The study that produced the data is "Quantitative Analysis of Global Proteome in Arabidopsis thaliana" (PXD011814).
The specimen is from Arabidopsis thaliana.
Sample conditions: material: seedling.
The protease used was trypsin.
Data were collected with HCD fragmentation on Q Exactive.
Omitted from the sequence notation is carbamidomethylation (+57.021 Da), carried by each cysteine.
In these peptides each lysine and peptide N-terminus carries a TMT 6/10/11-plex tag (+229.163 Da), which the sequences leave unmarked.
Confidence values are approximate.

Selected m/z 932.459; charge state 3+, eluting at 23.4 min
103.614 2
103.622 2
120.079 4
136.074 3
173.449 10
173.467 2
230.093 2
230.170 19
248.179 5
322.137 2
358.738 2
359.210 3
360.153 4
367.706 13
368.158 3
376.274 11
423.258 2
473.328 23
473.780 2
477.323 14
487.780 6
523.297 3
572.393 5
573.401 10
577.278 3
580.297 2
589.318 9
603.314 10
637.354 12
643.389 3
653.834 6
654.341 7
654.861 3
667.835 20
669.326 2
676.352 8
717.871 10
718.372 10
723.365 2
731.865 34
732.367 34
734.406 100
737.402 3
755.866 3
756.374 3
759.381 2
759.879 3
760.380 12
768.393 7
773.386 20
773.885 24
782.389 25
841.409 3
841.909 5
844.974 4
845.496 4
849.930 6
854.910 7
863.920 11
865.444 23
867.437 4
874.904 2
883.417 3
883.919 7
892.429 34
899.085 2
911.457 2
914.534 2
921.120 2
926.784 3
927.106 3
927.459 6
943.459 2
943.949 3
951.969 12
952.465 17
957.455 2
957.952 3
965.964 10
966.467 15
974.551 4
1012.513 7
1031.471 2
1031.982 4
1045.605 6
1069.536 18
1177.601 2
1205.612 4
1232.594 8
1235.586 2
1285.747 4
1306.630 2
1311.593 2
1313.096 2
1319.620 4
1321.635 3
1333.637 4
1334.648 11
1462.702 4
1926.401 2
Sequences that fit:
- EKEEACEQTYGFMPCTK (firm, 99%)
PTMs: only the fixed ones
Elemental formula: C112[13C]12H194N25[15N]3O38S3
Monoisotopic mass: 2794.3585 Da
Bond coverage: 16 of 16
Neutral mass: 2794.355 Da
Order not fixed by the main ion series: none
Fragment ions: y1 = 376.274, y2 = 477.323, y3 = 637.354, y4 = 734.406, y4^2 = 367.706, y5 = 865.444, y6 = 1012.513, y7 = 1069.536, y8 = 1232.594, y9 = 1333.637, b1 = 359.210, b2^2 = 358.738, b3^2 = 423.258, b4 = 974.551, b4^2 = 487.780, b5^2 = 523.297, b6 = 1205.612, b6^2 = 603.314, b7 = 1334.648, b7^2 = 667.835, b8 = 1462.702, b8^2 = 731.865, b9^2 = 782.389, b10^2 = 863.920, b11^2 = 892.429, b12^2 = 965.964, b13^2 = 1031.471, b9-H2O^2 = 773.386, b9-NH3^2 = 773.885, b10-H2O^2 = 854.910, b11-H2O^2 = 883.417, b11-NH3^2 = 883.919, b12-NH3^2 = 957.455, precursor-NH3^3 = 926.784, internal TYG = 322.137, internal YGF = 368.158, imm. F = 120.079, imm. Y = 136.074, whole tag = 230.170, b8^2 13C = 732.367, b12-NH3^2 13C = 957.952, b12^2 13C = 966.467